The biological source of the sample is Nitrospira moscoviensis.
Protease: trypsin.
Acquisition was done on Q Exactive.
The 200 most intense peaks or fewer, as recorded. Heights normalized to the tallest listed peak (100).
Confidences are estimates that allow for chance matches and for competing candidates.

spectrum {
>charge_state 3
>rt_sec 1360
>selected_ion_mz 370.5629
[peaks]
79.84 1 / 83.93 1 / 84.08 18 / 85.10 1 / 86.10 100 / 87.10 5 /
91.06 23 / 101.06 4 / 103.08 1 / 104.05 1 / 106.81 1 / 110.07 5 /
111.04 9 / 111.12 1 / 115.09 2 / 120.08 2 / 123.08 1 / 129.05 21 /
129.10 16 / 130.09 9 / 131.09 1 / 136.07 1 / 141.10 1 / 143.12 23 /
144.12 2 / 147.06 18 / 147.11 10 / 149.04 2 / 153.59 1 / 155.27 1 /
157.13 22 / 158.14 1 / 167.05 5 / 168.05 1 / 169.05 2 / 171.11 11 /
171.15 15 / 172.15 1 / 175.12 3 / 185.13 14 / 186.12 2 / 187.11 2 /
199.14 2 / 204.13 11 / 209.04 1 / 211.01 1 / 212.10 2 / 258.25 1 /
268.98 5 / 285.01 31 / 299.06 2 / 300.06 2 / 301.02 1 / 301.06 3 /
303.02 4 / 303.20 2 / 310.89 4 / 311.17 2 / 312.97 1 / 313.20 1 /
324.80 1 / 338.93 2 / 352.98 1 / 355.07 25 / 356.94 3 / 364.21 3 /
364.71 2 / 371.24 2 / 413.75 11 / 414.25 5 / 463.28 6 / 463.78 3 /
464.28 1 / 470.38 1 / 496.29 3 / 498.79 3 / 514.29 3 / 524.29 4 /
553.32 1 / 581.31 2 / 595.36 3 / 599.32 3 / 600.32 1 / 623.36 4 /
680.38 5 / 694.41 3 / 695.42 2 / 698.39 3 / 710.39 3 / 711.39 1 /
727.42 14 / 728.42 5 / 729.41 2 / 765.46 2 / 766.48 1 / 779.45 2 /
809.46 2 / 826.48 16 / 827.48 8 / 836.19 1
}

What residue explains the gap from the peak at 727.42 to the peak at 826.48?
Gap 99.06: valine (V), residue mass 99.07.

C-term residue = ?
K (lysine).

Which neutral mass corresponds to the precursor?
Mass (neutral) 1108.667 Da, computed as (m/z − 1.00728) × 3.

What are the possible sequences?
IAVVGRPNVGK (prob. 99%)

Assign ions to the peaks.
84.08	immonium K-NH3
86.10	immonium L/I
87.10	immonium L/I iso1
129.10	y1-H2O
130.09	y1-NH3
131.09	y1-NH3 iso1
143.12	internal AV-CO
144.12	internal AV-CO iso1
147.11	y1
157.13	a2
158.14	a2 iso1
171.11	internal AV
171.15	internal VV-CO
172.15	internal VV-CO iso1
185.13	b2
186.12	y2-H2O
187.11	y2-NH3
199.14	internal VV
204.13	y2
212.10	internal PN
303.20	y3
311.17	internal PNV
313.20	internal VGR
364.21	y7++
364.71	y7++ iso1
413.75	y8++
414.25	y8++ iso1
463.28	y9++
463.78	y9++ iso1
464.28	y9++ iso2
498.79	y10++
514.29	y5
710.39	y7-NH3
711.39	y7-NH3 iso1
727.42	y7
728.42	y7 iso1
729.41	y7 iso2
809.46	y8-NH3
826.48	y8
827.48	y8 iso1

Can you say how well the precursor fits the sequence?
Using the theoretical m/z of 370.5645, one obtains an error of -4.3 ppm.